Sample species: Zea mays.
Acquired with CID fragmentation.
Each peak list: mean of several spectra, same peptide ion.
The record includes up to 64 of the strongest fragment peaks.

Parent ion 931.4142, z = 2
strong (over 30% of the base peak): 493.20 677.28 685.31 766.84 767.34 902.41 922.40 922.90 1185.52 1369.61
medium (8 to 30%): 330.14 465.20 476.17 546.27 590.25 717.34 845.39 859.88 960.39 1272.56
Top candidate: GSGQYPSPGEGQGNWQGR
Certainty: 0.90
Molecular formula: C78H112N26O28; Calculated monoisotopic mass: 1860.8139 Da; Backbone bonds with an ion: 8 of 17; Order taken from the database: G1-Q4, P8-E10, G13-N14, W15-R18
What each peak is: b4 (330.14), a5 (465.20), b5-17 (476.17), b5 (493.20), y4 (546.27), b6 (590.25), b7 (677.28), y13^2+ (685.31), y6 (717.34), y14^2+ (766.84), y14^2+ 13C (767.34), y7 (845.39), y8 (902.41), precursor-18^2+ (922.40), precursor-17^2+ (922.90), b10 (960.39), y11 (1185.52), y12 (1272.56), y13 (1369.61)